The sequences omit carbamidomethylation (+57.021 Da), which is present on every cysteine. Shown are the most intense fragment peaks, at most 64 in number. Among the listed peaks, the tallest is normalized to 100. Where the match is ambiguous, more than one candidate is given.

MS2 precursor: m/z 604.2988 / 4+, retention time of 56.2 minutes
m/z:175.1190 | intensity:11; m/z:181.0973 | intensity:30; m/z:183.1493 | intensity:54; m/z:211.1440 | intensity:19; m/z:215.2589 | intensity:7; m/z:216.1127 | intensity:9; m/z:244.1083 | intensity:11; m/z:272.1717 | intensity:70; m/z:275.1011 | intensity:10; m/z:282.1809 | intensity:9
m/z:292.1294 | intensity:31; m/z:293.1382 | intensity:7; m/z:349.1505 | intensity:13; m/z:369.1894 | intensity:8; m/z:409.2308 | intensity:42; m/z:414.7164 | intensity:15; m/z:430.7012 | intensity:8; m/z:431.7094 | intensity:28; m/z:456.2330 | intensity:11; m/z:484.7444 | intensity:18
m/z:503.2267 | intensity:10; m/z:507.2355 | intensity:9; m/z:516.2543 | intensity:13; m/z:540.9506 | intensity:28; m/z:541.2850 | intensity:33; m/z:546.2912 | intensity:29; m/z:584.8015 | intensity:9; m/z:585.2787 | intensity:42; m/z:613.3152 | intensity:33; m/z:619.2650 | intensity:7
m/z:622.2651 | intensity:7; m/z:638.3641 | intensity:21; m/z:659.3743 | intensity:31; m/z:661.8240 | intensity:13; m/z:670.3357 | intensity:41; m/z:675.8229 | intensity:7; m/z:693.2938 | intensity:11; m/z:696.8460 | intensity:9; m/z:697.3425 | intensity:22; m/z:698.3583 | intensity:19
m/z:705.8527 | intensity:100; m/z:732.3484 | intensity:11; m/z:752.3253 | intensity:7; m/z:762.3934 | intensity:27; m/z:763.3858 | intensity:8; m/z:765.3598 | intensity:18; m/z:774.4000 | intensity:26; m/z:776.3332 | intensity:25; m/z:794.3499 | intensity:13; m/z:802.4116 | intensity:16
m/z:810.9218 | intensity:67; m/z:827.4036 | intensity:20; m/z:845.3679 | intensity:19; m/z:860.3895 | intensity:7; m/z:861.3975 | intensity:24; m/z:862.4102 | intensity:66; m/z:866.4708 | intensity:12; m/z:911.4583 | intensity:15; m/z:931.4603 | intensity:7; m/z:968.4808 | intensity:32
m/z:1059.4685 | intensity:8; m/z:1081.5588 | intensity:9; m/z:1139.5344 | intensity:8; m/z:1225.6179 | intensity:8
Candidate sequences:
1. YQGWSATPIANGSLGHDIHHPR [near certain]
PTMs: none
Chemical formula: C107H156N34O31
Calculated mass: 2413.1676 Da
Bonds covered: 19 of 21
Observed mass: 2413.166 Da
Order not fixed by the main ion series: Y1-Q2, W4-S5
Fragment matches:
m/z 175.12: y1
m/z 183.15: internal PI-CO
m/z 211.14: internal PI
m/z 216.11: internal GW-CO
m/z 244.11: internal GW
m/z 272.17: y2
m/z 275.10: b2-NH3
m/z 282.18: internal PIA
m/z 292.13: b2
m/z 349.15: b3
m/z 409.23: y3
m/z 456.23: y7^2
m/z 484.74: y8^2
m/z 540.95: y15^3
m/z 541.29: y9^2
m/z 546.29: y4
m/z 584.80: y10^2
m/z 613.32: y11^2
m/z 622.27: b5
m/z 659.37: y5
m/z 661.82: y12-NH3^2
m/z 670.34: y12^2
m/z 693.29: b6
m/z 696.85: y13-H2O^2
m/z 697.34: y13-NH3^2
m/z 705.85: y13^2
m/z 762.39: y14^2
m/z 774.40: y6
m/z 776.33: b7-H2O
m/z 794.35: b7
m/z 802.41: y15-NH3^2
m/z 810.92: y15^2
m/z 911.46: y7
m/z 968.48: y8
m/z 1081.56: y9
m/z 1225.62: y11

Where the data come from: Digestion enzyme: trypsin. The spectra come from Q Exactive HF-X, and fragmentation was by HCD.